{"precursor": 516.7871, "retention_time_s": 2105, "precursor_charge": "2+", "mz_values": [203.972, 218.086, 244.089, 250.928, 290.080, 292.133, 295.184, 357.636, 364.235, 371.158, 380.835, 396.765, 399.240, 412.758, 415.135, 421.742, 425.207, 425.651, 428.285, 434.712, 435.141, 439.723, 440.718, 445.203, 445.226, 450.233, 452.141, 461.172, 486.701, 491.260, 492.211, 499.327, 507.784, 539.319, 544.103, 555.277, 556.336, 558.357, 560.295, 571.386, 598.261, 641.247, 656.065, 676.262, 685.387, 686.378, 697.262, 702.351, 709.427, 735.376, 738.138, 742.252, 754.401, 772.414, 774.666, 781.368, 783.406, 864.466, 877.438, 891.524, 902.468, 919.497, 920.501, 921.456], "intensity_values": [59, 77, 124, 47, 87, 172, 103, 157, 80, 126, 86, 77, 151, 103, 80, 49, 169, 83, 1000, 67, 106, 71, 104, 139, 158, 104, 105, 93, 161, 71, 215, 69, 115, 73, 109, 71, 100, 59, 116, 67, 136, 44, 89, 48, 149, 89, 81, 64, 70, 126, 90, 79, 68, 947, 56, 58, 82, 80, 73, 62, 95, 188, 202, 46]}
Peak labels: 428.285 -> y4, 492.211 -> FSEQ internal, 507.784 -> precursor-H2O^2, 539.319 -> y5-NH3, 556.336 -> y5, 685.387 -> y6, 702.351 -> b6, 754.401 -> y7-H2O, 772.414 -> y7, 902.468 -> y8-NH3, 919.497 -> y8, 920.501 -> y8 13C
Candidates:
- LFSEQPLAK [high, 99%]
Mods: none | Calculated mass: 1031.5651 Da | Precursor mass error: -5.3 ppm | Matched intensity: 40% | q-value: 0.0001 | Taxon: Bos taurus | Measured neutral mass: 1031.560 Da | Residues the ladder does not order: L7-K9

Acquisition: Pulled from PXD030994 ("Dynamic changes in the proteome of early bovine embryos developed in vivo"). Sample species: Bos taurus. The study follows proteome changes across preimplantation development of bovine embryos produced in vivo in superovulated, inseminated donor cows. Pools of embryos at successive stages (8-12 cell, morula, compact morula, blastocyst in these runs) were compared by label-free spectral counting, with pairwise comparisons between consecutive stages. Experimental condition: strain: Holstein (donor dams); material: pooled embryos; setting: developed in vivo; time: blastocyst. Proteins were digested with trypsin. The experiment used timsTOF Pro as its mass spectrometer.